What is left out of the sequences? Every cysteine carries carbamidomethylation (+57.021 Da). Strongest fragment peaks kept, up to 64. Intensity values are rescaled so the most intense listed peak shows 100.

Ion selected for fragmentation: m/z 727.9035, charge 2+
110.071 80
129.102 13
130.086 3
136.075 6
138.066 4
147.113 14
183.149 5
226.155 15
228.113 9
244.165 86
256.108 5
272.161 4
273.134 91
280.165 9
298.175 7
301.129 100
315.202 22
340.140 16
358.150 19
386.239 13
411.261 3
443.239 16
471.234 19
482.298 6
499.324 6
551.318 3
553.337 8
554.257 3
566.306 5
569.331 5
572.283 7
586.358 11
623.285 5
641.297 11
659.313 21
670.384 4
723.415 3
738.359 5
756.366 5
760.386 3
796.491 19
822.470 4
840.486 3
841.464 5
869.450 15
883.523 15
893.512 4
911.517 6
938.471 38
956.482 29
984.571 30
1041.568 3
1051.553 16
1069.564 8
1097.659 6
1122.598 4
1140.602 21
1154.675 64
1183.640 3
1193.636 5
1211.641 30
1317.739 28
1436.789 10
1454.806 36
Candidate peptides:
1. HYGITSPISLAAPK	high, 99%
Modified residues: none
Formula: C67H107N17O19
Explained intensity: 92%
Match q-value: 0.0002
Residues whose order the peaks leave open: none
Fragment matches:
- 301.129: b2
- 273.134: a2
- 244.165: y2
- 110.071: imm. H
- 1154.675: y12
- 938.471: b9-H2O
- 1454.806: precursor
- 984.571: y10
- 1211.641: b12
- 956.482: b9
- 1317.739: y13
- 315.202: y3
- 1140.602: b11
- 659.313: b6
- 471.234: b4
- 796.491: y8
- 358.150: b3
- 340.140: b3-H2O
- 1051.553: b10-H2O
- 443.239: a4
- 226.155: y2-H2O
- 869.450: b8
- 883.523: y9
- 147.113: y1
- 129.102: y1-H2O
- 386.239: y4
- 641.297: b6-H2O
- 586.358: y6
- 553.337: internal PISLAA
- 1069.564: b10
- 298.175: y3-NH3
- 572.283: b5
- 136.075: imm. Y
- 482.298: y5-NH3
- 499.324: y5
- 1097.659: y11
- 1193.636: b12-H2O
- 738.359: b7-H2O
- 569.331: y6-NH3
- 756.366: b7
- 1122.598: b11-H2O
- 272.161: internal GIT
- 1041.568: a10
- 1183.640: a12
- 411.261: internal PISL
- 130.086: y1-NH3

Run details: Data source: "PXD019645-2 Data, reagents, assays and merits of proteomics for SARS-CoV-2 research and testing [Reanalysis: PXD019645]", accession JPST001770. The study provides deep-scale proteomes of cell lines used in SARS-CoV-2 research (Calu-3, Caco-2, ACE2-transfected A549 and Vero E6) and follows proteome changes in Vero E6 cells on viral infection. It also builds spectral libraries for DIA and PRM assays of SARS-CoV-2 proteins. Proteolysis: trypsin. Measured on Orbitrap Fusion Lumos.